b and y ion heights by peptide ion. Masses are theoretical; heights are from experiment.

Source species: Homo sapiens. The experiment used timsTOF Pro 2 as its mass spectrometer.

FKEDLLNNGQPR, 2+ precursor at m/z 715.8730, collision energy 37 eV
405.213 = 53 b3, 520.240 = 77 b4, 571.295 = 43 y5
633.324 = 56 b5, 685.338 = 83 y6, 746.408 = 52 b6
798.422 = 100 y7, 911.506 = 48 y8, 1026.533 = 25 y9
1155.575 = 49 y10, 1159.574 = 29 b10

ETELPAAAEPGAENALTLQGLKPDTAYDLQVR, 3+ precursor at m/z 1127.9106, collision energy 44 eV
360.140 = 94 b3, 473.224 = 55 b4, 653.344 = 100 y11^2+
712.351 = 37 b7, 783.388 = 72 b8, 793.420 = 84 y6
912.431 = 57 b9, 1123.095 = 68 y20^2+, 1300.172 = 51 y24^2+
1305.680 = 37 y11, 1455.254 = 75 y28^2+

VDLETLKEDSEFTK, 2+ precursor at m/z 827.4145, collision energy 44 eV
328.187 = 41 b3, 395.229 = 72 y3, 457.229 = 53 b4
524.271 = 7 y4, 611.304 = 100 y5, 855.373 = 66 y7
983.468 = 92 y8, 1043.526 = 52 b9, 1096.552 = 62 y9
1326.642 = 35 y11, 1406.669 = 65 b12

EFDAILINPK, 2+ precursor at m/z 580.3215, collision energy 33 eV
244.166 = 13 y2, 277.118 = 8 b2, 358.208 = 57 y3
392.145 = 20 b3, 463.182 = 9 b4, 471.293 = 57 y4
576.266 = 8 b5, 584.377 = 100 y5, 689.350 = 5 b6
697.461 = 87 y6, 768.498 = 14 y7, 802.435 = 7 b7
883.525 = 53 y8, 1030.593 = 7 y9

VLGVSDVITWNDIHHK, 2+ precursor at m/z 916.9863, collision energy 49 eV
270.181 = 41 b3, 284.172 = 100 y2, 369.250 = 99 b4
421.231 = 43 y3, 534.315 = 72 y4, 571.309 = 94 b6
649.342 = 61 y5, 670.377 = 54 b7, 763.385 = 94 y6
884.509 = 74 b9, 949.464 = 65 y7, 1050.512 = 75 y8
1163.596 = 77 y9, 1262.664 = 15 y10, 1377.691 = 55 y11
1464.723 = 70 y12

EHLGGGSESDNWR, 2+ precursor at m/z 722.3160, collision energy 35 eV
267.109 = 63 b2, 361.198 = 61 y2, 380.193 = 100 b3
437.214 = 76 b4, 677.300 = 82 y5, 806.343 = 46 y6
854.364 = 60 b9, 893.375 = 38 y7, 950.396 = 38 y8
1007.418 = 28 y9, 1064.439 = 48 y10, 1177.523 = 69 y11

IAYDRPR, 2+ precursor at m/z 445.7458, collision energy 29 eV
428.273 = 62 y3, 463.219 = 38 b4, 619.320 = 66 b5
706.363 = 100 y5, 716.373 = 38 b6, 777.400 = 74 y6